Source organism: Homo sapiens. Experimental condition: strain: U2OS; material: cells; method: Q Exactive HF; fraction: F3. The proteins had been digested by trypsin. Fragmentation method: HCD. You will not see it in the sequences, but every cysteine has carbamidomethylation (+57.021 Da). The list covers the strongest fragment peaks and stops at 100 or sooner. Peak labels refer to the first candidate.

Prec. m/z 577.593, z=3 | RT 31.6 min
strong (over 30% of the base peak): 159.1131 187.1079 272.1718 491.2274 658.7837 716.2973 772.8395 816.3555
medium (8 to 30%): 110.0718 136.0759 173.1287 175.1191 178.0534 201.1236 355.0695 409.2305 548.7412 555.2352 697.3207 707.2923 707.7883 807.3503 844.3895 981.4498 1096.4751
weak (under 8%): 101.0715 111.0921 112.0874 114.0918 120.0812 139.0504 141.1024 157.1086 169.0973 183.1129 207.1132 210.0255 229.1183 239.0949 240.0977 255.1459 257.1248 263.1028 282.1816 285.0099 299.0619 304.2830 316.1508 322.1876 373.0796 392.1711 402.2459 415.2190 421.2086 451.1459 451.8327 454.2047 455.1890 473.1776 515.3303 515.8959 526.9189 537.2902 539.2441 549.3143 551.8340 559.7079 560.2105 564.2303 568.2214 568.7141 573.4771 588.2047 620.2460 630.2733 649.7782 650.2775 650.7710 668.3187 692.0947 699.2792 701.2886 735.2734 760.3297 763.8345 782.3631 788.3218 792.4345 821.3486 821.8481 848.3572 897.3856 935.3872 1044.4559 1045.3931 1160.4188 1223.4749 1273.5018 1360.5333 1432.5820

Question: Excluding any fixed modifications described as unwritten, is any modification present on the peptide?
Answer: Modified: yes (deamidation on N4).

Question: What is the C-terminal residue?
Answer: R, arginine.

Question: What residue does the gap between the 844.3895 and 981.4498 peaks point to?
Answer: The step is 137.0603; histidine (H) has residue mass 137.0589 and matches it.

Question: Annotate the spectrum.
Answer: 101.0715: imm. Q, 110.0718: imm. H, 112.0874: imm. R-17, 120.0812: imm. F, 136.0759: imm. Y, 157.1086: y1-18, 159.1131: a2, 169.0973: b2-18, 173.1287: int(SI-28), 175.1191: y1, 183.1129: int(SI-18), 187.1079: b2, 201.1236: int(SI), 229.1183: int(IN[+0.9840]), 255.1459: y2-17, 272.1718: y2, 282.1816: b3-18, 316.1508: int(SIN[+0.9840]), 409.2305: y3, 415.2190: b4, 451.1459: int(N[+0.9840]GYD), 473.1776: int(GYDH), 491.2274: y7^2, 537.2902: y4, 548.7412: y8^2, 630.2733: y9^2, 649.7782: y10-18^2, 650.2775: y10-18^2 isotope, 658.7837: y10^2, 697.3207: y5, 707.2923: y11-18^2, 707.7883: y11-17^2, 716.2973: y11^2, 763.8345: y12-18^2, 772.8395: y12^2, 807.3503: y13-18^2, 816.3555: y13^2, 844.3895: y6, 981.4498: y7, 1096.4751: y8

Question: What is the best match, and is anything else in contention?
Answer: VSIN[+0.9840]GYDHFCQHPR
Confidence: high
Alternative assignments: none